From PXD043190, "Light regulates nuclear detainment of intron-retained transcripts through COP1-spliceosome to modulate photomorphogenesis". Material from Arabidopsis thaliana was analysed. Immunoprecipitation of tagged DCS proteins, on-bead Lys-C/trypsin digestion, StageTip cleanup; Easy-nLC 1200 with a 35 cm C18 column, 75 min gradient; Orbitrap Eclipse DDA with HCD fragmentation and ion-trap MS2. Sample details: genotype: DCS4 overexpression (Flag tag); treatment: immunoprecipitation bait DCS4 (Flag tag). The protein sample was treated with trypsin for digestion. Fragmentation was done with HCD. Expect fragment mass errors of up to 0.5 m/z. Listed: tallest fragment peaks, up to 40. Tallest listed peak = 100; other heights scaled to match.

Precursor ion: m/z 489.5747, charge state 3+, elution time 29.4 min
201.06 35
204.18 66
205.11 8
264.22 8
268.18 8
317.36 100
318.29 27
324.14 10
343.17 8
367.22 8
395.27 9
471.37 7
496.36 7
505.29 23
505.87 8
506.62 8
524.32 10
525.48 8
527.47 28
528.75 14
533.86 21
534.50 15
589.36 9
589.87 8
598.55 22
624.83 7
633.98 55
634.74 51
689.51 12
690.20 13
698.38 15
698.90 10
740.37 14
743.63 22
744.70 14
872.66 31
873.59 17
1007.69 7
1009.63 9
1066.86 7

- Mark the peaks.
  201.06 = b2, 264.22 = y5++, 317.36 = y3, 496.36 = y9-H2O++, 505.29 = y9++, 527.47 = y5, 533.86 = y10++, 589.36 = y11-H2O++, 598.55 = y11++, 624.83 = y12-H2O++, 633.98 = y12++, 689.51 = y13-H2O++, 698.38 = y13++, 743.63 = y7, 744.70 = y7 iso1, 872.66 = y8, 873.59 = y8 iso1, 1009.63 = y9, 1066.86 = y10

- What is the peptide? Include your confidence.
  AEAEGHESEPIGLK (high, 99%)

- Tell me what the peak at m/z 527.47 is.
  m/z 527.47 corresponds to y5, i.e. the last 5 residues (PIGLK), charge 1+.

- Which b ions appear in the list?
  b2.

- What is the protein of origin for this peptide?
  F14M2.10 protein (F14M2.10, Q9LQ30), residues 131 to 144 (not unique: other genes encoding it, 5).

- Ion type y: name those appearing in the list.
  y3, y5, y7, y8, y9, y10, y11, y12 and y13.